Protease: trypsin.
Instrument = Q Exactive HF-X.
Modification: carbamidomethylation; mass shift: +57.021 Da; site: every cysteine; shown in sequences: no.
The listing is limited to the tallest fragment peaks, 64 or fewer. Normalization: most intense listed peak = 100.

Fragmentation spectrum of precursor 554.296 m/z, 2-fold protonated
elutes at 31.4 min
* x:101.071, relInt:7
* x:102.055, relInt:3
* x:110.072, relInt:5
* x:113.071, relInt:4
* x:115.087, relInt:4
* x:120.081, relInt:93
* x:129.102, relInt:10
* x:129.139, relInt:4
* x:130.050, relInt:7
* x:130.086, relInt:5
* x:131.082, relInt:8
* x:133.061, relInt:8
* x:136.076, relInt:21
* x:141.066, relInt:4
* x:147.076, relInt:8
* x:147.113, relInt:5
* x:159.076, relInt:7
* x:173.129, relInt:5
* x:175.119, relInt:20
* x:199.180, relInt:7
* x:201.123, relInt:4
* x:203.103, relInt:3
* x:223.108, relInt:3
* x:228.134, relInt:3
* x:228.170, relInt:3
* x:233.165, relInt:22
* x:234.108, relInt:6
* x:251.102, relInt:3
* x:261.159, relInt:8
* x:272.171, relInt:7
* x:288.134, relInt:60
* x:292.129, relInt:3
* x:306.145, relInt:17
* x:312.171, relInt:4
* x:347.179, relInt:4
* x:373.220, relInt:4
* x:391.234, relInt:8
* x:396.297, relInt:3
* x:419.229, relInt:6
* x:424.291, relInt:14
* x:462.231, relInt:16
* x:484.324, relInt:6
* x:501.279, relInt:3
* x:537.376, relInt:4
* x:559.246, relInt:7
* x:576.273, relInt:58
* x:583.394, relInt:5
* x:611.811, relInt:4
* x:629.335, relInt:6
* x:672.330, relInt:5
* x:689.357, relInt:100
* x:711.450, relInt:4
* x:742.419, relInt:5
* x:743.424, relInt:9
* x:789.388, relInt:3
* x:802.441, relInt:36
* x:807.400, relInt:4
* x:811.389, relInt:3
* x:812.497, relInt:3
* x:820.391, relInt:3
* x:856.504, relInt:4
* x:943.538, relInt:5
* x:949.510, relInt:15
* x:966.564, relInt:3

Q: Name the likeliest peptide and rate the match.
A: GTFIINGTER
P(correct): 99%

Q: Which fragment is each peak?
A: 102.055 immonium E; 120.081 immonium F; 131.082 a2; 141.066 b2-H2O; 159.076 b2; 175.119 y1; 228.134 internal IN; 233.165 internal FI-CO; 261.159 internal FI; 288.134 b3-H2O; 306.145 b3; 391.234 a4; 419.229 b4; 462.231 y4; 559.246 y5-NH3; 576.273 y5; 629.335 b6-NH3; 672.330 y6-NH3; 689.357 y6; 802.441 y7; 949.510 y8

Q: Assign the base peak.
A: Peak at m/z 689.357, assigned y6: the last 6 residues (INGTER), charge 1+.